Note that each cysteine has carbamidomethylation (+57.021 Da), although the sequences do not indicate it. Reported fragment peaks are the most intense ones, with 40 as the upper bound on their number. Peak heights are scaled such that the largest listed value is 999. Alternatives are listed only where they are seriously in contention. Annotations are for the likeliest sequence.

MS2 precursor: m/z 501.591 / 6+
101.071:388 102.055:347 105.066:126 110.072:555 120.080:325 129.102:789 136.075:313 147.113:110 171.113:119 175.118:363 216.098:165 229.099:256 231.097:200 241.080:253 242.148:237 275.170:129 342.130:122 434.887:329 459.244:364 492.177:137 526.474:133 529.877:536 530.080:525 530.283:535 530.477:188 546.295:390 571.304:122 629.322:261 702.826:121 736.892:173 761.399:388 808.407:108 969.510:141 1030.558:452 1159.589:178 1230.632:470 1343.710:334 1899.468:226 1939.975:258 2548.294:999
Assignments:
y1 +R: 175.118
y4 +KNE: 546.295
y7++ +NEK: 459.244
y8 +L: 1030.558
y9 +E: 1159.589
y10 +A: 1230.632
y11 +L: 1343.710
y16: 1939.975
y22: 2548.294
y9-H2O++: 571.304
b2-H2O: 241.080
b3-H2O: 342.130
a1: 102.055
a2: 231.097
int. AV: 171.113
int. QL: 242.148
immonium Q: 101.071
immonium H: 110.072
ID: EETPGQRPAVTETHQLAELNEKKNER
Match confidence: probable, 90%
Could also be: n/a
PTMs: none | Monoisotopic mass: 3003.5010 Da | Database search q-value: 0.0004 | Source protein: Serine/arginine repetitive matrix protein 2 (SRRM2, Q9UQ35) | Location: 109-134 | Observed mass: 3003.502 Da | Order not fixed by the main ion series: E1-P4, G5-V10, T11-Q15, N20-K22, K23-E25

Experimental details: organism=Homo sapiens. Sample details: strain: HCT116; material: cells; treatment: DSP crosslinking; extract: immunoprecipitation, on-bead tryptic digest. Proteins were subjected to digestion with trypsin. What were the spectra measured on? Q Exactive Plus. Peaks come from MaxQuant's processed lists, in which most multiply charged fragments are given as 1+.